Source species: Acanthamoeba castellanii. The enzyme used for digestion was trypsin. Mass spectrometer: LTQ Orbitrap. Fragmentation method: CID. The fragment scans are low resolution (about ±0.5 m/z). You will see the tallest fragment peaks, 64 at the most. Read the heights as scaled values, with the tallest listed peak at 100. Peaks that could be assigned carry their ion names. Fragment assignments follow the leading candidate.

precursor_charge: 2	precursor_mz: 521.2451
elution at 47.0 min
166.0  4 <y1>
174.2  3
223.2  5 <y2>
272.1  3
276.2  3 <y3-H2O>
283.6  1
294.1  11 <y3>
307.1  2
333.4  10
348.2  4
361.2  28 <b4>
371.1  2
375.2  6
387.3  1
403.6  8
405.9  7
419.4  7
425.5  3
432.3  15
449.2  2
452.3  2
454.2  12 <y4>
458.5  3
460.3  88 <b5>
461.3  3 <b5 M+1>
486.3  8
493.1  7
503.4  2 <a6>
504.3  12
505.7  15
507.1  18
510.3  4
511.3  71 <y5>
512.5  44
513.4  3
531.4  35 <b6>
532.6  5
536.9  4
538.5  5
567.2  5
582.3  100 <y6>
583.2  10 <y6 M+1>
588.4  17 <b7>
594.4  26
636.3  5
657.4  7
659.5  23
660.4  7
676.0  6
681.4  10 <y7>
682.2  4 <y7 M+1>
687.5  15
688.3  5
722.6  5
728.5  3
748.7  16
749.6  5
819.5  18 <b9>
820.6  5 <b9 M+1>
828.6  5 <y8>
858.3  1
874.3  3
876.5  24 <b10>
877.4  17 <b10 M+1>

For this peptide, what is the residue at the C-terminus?
F, that is, phenylalanine.

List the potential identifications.
VGGFVAGC[Carbamidomethyl]AGF, 0.99

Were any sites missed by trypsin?
There are none.

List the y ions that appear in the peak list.
y1, y2, y3, y4, y5, y6, y7 and y8.